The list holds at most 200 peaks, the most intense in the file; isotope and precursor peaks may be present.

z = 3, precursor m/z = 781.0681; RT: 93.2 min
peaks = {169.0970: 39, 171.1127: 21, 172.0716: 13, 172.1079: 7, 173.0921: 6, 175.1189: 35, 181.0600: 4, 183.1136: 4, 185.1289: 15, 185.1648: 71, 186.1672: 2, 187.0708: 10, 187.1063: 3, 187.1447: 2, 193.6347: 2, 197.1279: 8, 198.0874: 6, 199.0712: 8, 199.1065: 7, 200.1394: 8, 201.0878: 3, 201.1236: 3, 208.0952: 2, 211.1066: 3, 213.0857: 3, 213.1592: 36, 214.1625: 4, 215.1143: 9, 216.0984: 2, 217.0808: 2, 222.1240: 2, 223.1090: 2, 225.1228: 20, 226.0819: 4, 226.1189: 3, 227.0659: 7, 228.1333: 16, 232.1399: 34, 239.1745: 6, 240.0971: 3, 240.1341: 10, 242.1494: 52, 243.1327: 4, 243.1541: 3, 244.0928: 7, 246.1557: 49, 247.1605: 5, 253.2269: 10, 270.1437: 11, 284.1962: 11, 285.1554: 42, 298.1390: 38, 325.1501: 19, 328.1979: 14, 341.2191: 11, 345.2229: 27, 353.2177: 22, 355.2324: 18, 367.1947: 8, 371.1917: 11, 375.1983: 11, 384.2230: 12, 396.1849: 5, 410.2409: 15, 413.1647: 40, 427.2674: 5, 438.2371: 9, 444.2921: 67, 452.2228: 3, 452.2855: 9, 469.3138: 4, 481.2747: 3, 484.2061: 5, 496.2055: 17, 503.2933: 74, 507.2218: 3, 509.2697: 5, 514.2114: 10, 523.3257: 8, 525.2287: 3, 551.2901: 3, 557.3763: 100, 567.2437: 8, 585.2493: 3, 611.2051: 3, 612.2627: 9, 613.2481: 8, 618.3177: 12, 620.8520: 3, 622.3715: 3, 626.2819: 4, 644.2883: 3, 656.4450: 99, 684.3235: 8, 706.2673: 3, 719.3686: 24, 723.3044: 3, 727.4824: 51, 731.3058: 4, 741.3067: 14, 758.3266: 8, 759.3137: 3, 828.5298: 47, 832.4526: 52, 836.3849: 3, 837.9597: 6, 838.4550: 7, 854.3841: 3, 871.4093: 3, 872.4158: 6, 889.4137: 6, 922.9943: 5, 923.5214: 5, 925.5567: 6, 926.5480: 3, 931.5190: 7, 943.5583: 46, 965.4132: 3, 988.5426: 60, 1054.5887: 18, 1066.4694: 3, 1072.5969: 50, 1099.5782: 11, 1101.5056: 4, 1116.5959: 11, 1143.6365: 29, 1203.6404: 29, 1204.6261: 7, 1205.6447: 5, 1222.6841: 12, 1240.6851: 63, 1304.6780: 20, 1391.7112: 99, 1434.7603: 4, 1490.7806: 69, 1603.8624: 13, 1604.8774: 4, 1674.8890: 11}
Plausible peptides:
  LQESGENLETPAEDTAVIVLGR, 0.99
Molecular formula: C99H165N27O38
Theoretical neutral mass: 2340.1809 Da
Mass error: +0.7 ppm
Share of listed intensity explained: 43%
Cleavages seen: 17 of 21
Observed mass: 2340.182 Da
Peak annotations:
y1+	175.1189
y2+	232.1399
y3+	345.2229
y4+	444.2921
y5+	557.3763
y6+	656.4450
y7+	727.4824
y8+	828.5298
y9+	943.5583
y10+	1072.5969
y11+	1143.6365
y12+	1240.6851
y12++	620.8520
b2+	242.1494
b3+	371.1917
b6+	644.2883
b7+	758.3266
b8+	871.4093
b10+	1101.5056
y2-NH3+	215.1143
y3-NH3+	328.1979
y4-NH3+	427.2674
y10-H2O+	1054.5887
y12-H2O+	1222.6841
b2-NH3+	225.1228
b6-H2O+	626.2819
b7-NH3+	741.3067
b8-NH3+	854.3841
internal-TPA	270.1437
internal-AVI	284.1962
internal-PAE	298.1390
internal-PAED	413.1647
internal-PAEDT	514.2114
internal-PAEDTA	585.2493
b2+ isotope	243.1541
Apparently also in the isolation window: VLNGLGIAIVSTSQGVLTDKEAR, charge 3, m/z 781.11; its peaks: b2+ 213.1592, y2+ 246.1557, y3+ 375.1983, b4+ 384.2230, y4+ 503.2933, y5+ 618.3177, y6+ 719.3686, y7+ 832.4526, y8+ 931.5190, y9+ 988.5426, y10+ 1116.5959, y12+ 1304.6780, y13+ 1391.7112, y14+ 1490.7806, y15+ 1603.8624, y16+ 1674.8890

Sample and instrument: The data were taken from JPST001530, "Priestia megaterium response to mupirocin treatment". Species of origin: Priestia megaterium NBRC 15308 = ATCC 14581. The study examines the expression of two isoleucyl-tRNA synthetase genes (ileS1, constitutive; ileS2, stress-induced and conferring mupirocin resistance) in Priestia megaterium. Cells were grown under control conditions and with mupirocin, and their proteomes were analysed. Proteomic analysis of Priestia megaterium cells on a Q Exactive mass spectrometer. Sample details: strain: NBRC 15308 (ATCC 14581). Protease for the digest: trypsin. Recorded on Q Exactive.